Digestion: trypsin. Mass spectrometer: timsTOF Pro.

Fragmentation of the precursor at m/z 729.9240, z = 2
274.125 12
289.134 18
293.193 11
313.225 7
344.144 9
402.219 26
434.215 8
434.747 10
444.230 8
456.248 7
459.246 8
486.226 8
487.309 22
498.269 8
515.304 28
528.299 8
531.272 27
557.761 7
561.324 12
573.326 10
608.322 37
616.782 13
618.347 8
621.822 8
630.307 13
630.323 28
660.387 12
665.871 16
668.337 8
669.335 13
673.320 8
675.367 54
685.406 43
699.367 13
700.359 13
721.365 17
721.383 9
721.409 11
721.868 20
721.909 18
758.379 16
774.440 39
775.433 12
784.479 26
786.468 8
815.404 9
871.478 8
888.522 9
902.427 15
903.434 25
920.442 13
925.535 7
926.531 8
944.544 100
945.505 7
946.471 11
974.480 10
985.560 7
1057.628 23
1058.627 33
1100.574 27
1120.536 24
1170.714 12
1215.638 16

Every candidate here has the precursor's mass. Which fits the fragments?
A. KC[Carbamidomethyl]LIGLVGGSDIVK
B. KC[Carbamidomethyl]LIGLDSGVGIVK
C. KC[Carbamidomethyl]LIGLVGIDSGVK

A fits best. The b and y ions that match come to 15 for A, 11 for B and 12 for C.

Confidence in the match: 0.99
Matched peaks:
274.13 internal C[Carbamidomethyl]L
289.13 b2+
402.22 b3+
444.23 internal C[Carbamidomethyl]LIG
487.31 a4+
498.27 b4-NH3+
515.30 b4+
561.32 y5+
618.35 y6+
665.87 y13++
675.37 y7+
685.41 b6+
721.41 prec-NH3++
721.91 prec-NH3++ isotope
774.44 y8+
784.48 b7+
926.53 y10-H2O+
944.54 y10+
985.56 b10+
1057.63 y11+
1100.57 b11+
1170.71 y12+